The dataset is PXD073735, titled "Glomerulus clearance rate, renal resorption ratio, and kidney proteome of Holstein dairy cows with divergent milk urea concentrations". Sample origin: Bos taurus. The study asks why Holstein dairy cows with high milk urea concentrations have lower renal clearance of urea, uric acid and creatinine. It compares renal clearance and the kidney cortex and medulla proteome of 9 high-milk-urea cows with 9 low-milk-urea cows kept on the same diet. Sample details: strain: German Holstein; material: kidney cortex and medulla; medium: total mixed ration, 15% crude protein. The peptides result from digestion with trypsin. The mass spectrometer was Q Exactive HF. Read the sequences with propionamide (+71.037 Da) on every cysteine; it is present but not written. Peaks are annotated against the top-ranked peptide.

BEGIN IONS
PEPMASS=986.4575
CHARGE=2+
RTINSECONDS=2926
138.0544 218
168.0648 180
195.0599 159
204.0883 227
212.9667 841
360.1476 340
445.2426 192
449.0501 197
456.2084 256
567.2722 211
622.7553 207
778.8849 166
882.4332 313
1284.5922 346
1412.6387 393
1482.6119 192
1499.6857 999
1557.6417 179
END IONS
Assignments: 360.15 [b4], 456.21 [b5-NH3], 567.27 [y4], 882.43 [y7], 1284.59 [y11], 1412.64 [y13], 1499.69 [y14]
Rank 1: TGSNISGASSDISLDEQYK - 90%
Formula: C81H130N22O35
Intensity explained: 51%
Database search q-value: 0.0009
Protein match: Oxysterol-binding protein (OSBP, E1BPW1)
Organism: Bos taurus
Stretches of unproven order: T1-N4, G7-A8, S9-I12, S13-D15, E16-K19